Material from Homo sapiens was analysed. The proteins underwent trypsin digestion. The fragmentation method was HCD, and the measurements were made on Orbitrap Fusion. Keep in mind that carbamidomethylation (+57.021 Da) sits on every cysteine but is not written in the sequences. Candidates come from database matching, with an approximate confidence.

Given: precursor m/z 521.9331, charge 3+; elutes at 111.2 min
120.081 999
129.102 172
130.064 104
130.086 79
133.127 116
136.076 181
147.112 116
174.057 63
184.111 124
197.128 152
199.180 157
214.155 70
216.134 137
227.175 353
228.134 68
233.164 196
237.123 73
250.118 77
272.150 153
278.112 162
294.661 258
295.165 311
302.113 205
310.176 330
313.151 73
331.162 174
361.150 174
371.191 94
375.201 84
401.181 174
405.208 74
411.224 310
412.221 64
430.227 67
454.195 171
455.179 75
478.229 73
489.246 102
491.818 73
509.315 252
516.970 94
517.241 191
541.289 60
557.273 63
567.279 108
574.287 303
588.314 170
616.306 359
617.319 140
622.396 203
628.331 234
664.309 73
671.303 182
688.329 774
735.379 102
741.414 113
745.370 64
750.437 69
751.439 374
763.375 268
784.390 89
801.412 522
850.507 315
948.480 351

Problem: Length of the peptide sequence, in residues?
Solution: A total of 12 residues.

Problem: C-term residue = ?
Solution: Lysine, symbol K.

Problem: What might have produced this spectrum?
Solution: SKDWVFLNYTYK (firm)

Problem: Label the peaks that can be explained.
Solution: {"y1+": 147.112, "y2+": 310.176, "y3+": 411.224, "y4+": 574.287, "y5+": 688.329, "y6+": 801.412, "y7+": 948.480, "y9++": 617.319, "b2+": 216.134, "b3+": 331.162, "b4+": 517.241, "b5+": 616.306, "b6+": 763.375, "y1-H2O+": 129.102, "y1-NH3+": 130.086, "y5-NH3+": 671.303, "y6-NH3+": 784.390, "b3-H2O+": 313.151, "b4-H2O++": 250.118, "b6-H2O+": 745.370, "a4+": 489.246, "a5+": 588.314, "a6+": 735.379, "int(LN)": 228.134, "int(NY)": 278.112, "int(DW)": 302.113, "int(FLN)": 375.201, "int(DWV)": 401.181, "immonium F": 120.081, "immonium Y": 136.076}